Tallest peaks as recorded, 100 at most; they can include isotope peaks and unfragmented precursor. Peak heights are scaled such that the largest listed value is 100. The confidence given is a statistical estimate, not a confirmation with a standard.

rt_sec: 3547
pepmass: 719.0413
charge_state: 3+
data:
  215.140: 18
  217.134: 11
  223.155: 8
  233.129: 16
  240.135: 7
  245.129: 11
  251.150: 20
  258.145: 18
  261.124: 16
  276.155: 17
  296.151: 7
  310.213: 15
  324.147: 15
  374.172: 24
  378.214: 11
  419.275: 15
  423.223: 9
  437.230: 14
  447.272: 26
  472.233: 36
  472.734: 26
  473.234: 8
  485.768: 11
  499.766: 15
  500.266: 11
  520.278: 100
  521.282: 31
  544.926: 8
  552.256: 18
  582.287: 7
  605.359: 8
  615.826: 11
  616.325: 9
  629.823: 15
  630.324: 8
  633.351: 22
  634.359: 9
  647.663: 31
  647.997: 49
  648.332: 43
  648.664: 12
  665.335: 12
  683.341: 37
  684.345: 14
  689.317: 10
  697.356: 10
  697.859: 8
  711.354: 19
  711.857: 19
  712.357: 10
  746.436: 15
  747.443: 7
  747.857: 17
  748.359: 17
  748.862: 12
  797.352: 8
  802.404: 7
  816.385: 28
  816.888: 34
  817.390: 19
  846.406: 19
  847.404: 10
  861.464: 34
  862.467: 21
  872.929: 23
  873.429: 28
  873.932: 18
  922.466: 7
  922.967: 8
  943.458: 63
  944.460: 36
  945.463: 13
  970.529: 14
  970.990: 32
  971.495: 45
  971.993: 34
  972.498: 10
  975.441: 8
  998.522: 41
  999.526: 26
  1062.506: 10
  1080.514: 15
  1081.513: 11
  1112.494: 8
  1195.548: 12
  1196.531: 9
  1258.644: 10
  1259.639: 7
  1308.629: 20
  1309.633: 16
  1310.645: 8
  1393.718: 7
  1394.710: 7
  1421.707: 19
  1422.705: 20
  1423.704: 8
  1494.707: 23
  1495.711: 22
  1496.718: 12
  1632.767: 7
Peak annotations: 520.278 y4, 943.458 y7, 647.997 y15^3 13C, 971.495 y15^2 13C, 648.332 y15^3 13C2, 683.341 y5, 944.460 y7 13C, 472.233 y7^2, 971.993 y15^2 13C2, 816.888 y12^2 13C, 970.990 y15^2, 647.663 y15^3, 521.282 y4 13C, 873.429 y13^2 13C, 816.385 y12^2, 447.272 int PVLH, 472.734 y7^2 13C, 374.172 int PFE, 1494.707 y11, 872.929 y13^2, 633.351 int PVLHW, 1495.711 y11 13C, 1308.629 y10, 846.406 y6, 817.390 y12^2 13C2, 215.140 b2, 552.256 int HWID, 258.145 y2-H2O, 873.932 y13^2 13C2, 748.359 y11^2 13C, 276.155 y2, 747.857 y11^2, 1309.633 y10 13C, 1080.514 y8, 746.436 int PVLHWI, 310.213 int IPV, 437.230 int LHW, 684.345 y5 13C, 945.463 y7 13C2, 648.664 y15^3 13C3, 1195.548 y9, 1496.718 y11 13C2, 665.335 y5-H2O, 748.862 y11^2 13C2, 1081.513 y8 13C, 1062.506 y8-H2O, 972.498 y15^2 13C3, 847.404 y6 13C, 423.223 y3, 634.359 int PVLHW 13C, 922.967 y14^2 13C, 473.234 y7^2 13C2, 797.352 int PYYPFE, 1310.645 y10 13C2, 747.443 int PVLHWI 13C, 922.466 y14^2
Peptide matches:
  TIPVLHWIDHPYYPFEK	0.99
Modified residues: none | Precursor mass error: +3.8 ppm | Matched intensity: 69% | Bonds covered: 14 of 16 | Observed mass: 2154.102 Da | Order not shown by the fragments: T1-I2, E16-K17

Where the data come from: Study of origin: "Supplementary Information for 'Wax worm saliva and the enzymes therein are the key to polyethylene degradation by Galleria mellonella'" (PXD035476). The material is from Galleria mellonella. Sample details: material: saliva; time: larva; medium: beeswax. Proteolytic enzyme: trypsin. Data were collected on Q Exactive HF.